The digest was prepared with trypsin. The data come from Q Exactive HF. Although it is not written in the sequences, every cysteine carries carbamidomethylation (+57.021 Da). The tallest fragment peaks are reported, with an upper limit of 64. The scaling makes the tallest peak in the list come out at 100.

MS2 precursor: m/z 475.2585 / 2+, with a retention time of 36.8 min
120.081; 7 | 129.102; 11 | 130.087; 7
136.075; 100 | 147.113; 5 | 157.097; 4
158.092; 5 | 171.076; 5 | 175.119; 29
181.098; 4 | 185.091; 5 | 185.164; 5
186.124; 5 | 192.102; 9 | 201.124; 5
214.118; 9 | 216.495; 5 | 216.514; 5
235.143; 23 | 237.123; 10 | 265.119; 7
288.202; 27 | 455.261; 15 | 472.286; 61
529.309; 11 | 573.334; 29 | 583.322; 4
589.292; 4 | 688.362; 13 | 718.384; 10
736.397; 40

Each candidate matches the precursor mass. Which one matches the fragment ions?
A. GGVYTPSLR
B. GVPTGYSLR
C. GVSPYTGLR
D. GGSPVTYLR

A
Count the b and y ions that match: 6 for A, 3 for B, 3 for C and 2 for D.

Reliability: 0.99
Identified fragments: 175.119 -> y_1 | 288.202 -> y_2 | 472.286 -> y_4 | 573.334 -> y_5 | 736.397 -> y_6 | 214.118 -> b_3 | 158.092 -> y_1-NH3 | 455.261 -> y_4-NH3 | 718.384 -> y_6-H2O | 186.124 -> a_3 | 129.102 -> int GV-CO | 157.097 -> int GV | 185.091 -> int PS | 201.124 -> int SL | 237.123 -> int YT-CO | 265.119 -> int YT | 136.075 -> imm. Y